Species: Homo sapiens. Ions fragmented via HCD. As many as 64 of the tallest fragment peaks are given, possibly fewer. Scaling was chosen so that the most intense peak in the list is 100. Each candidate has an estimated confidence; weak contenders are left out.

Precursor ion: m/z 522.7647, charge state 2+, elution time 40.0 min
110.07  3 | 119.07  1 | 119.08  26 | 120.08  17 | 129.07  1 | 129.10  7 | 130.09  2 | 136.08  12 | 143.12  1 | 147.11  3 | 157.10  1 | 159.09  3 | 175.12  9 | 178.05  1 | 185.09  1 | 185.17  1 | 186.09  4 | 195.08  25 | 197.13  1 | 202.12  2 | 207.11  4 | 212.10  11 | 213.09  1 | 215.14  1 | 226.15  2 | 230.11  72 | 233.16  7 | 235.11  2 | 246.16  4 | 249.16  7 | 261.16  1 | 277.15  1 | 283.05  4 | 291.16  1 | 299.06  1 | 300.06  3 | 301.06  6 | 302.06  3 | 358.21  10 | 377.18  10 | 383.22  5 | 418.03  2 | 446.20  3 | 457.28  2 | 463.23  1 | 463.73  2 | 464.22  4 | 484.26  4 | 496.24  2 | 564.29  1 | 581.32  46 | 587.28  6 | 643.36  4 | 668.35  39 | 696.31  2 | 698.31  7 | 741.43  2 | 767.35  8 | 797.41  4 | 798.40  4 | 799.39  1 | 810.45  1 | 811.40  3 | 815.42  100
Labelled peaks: 815.42 [y7+], 230.11 [b2+], 581.32 [y5+], 668.35 [y6+], 120.08 [immonium F], 212.10 [b2-H2O+], 377.18 [b3+], 175.12 [y1+], 383.22 [y3+], 464.22 [b4+], 246.16 [y2+], 207.11 [int(FS-CO)], 797.41 [y7-H2O+], 484.26 [y4+], 110.07 [immonium H], 446.20 [b4-H2O+], 463.73 [y8-NH3++], 202.12 [a2+], 235.11 [int(FS)], 291.16 [y5++], 185.09 [int(SP)], 213.09 [b2-NH3+], 157.10 [int(SP-CO)], 463.23 [y8-H2O++], 564.29 [y5-NH3+]
Proposed peptide: TQFSPTHAR
Est. probability: 99%
Calculated mass: 1043.5148 Da; Intensity explained: 66%; Cleavages seen: 7 of 8; Protein: Thyrotropin-releasing hormone-degrading ectoenzyme (TRHDE, Q9UKU6); Residues: 310-318; Stretches of unproven order: T1-Q2